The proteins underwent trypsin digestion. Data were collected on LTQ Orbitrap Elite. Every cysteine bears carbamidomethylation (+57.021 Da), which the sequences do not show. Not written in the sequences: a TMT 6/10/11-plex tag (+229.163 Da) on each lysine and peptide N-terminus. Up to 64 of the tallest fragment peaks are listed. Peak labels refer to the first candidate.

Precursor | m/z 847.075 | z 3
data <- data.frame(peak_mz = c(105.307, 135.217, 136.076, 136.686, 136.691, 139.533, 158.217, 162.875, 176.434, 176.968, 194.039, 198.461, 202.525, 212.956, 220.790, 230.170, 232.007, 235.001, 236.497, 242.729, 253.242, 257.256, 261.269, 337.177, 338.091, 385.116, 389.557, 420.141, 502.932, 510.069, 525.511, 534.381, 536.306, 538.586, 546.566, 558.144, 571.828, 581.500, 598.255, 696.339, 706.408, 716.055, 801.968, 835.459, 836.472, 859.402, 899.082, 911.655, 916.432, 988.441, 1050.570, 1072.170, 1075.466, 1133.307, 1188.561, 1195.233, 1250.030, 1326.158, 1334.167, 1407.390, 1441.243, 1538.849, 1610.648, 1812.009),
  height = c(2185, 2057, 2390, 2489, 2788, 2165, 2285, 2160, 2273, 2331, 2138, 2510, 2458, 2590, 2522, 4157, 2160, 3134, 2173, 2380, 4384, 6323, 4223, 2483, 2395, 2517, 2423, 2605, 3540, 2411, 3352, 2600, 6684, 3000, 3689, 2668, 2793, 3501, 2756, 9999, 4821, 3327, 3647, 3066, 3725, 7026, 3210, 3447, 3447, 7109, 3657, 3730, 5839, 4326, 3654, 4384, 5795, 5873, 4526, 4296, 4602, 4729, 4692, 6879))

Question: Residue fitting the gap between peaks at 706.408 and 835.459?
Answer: Delta = 129.051; match: glutamate (E) (residue mass 129.043).

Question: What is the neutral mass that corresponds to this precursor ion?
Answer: First m/z − 1.00728, then × 3: 2538.203 Da.

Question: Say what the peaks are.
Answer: y2 (536.31); y4 (706.41); y5 (835.46); b4 (696.34); b5 (859.40); b6 (988.44); b7 (1075.47); b8 (1188.56); imm(Y) (136.08); cleaved tag (230.17)

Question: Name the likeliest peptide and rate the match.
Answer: TYSDYESLNECLEGICK
Est. probability: 99%
Also possible: -

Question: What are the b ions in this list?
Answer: b4, b5, b6, b7 and b8.

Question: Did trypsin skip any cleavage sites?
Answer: It has none.

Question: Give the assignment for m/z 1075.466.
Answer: The peak at m/z 1075.466 is assigned to b7, which represents the first 7 residues (TYSDYES), charge 1+.

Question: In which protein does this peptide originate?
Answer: Enhancer of rudimentary homolog (MGAL_10B045026, A0A8B6H636), residues 18 to 34.